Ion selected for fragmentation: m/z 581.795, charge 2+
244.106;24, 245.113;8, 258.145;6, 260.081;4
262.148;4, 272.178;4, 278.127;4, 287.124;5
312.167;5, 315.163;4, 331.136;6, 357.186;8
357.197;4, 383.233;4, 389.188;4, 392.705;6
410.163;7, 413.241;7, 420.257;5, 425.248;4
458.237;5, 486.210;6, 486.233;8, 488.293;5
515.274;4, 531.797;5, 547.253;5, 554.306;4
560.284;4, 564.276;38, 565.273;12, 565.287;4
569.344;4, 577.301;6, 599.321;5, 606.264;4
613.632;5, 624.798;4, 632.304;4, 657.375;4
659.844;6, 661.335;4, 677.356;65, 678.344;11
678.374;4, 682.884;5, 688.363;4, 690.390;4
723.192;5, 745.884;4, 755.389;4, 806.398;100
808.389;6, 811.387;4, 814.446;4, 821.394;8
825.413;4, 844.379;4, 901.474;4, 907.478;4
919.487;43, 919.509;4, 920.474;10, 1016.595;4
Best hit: GWLELSSGGTR 90%
Modifications: none | Formula: C50H79N15O17 | Theoretical neutral mass: 1161.5778 Da | Cleavages seen: 4 of 10 | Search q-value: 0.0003 | From protein: Aspartate--tRNA(Asp/Asn) ligase (aspS, A0ABY6HXL3) | Location: 365-375 | Taxon: Candidatus Lokiarchaeum
Peak assignments:
  564.276 y6
  677.356 y7
  806.398 y8
  919.487 y9
  244.106 b2
  357.197 b3
  486.233 b4
  599.321 b5
  547.253 y6-NH3
  901.474 y9-H2O
  458.237 a4

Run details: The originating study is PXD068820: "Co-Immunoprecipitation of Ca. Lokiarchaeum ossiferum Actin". Species of origin: Candidatus Lokiarchaeum ossiferum. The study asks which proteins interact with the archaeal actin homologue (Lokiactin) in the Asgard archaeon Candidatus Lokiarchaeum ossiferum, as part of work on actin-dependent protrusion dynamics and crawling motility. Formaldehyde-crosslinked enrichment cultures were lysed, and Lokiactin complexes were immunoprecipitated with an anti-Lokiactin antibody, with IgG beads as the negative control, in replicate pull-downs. Recorded for this sample: material: formaldehyde-crosslinked cell lysate; treatment: anti-Lokiactin antibody pull-down; extract: immunoprecipitation, on-bead digest. Protease for the digest: trypsin. Mass spectrometer: timsTOF HT.